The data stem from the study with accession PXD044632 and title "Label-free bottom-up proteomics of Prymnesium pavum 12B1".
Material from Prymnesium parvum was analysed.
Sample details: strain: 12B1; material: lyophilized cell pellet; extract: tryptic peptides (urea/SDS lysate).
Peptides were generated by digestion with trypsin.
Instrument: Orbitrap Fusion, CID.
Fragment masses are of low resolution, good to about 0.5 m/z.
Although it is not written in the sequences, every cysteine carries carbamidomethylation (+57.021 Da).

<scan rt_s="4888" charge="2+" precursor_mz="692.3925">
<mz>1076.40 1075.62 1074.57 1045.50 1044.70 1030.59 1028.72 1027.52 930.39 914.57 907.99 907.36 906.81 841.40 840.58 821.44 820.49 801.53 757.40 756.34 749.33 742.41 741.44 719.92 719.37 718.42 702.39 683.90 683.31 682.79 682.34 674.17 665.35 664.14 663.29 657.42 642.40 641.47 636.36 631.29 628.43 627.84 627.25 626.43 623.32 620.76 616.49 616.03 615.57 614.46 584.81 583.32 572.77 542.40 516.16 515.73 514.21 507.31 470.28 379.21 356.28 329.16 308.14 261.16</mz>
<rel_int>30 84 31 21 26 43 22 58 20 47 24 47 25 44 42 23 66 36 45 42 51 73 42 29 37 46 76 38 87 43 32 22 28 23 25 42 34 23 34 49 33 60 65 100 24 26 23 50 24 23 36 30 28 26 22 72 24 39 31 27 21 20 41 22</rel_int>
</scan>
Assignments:
- 631.29: y6
- 702.39: y7
- 801.53: y8
- 914.57: y9
- 1027.52: y10
- 470.28: b4
- 583.32: b5
- 682.34: b6
- 665.35: b6-NH3
- 329.16: a3
- 683.31: precursor-H2O++
Rank 1: LENILVAQDGALK
Conf.: 0.90
Modifications: none
Elemental formula: C61H106N16O20
Bond coverage: 5 of 12
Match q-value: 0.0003
Source protein: cGMP-dependent protein kinase (AB1Y20_003883, A0AB34J666)
Order not shown by the fragments: L1-N3, Q8-K13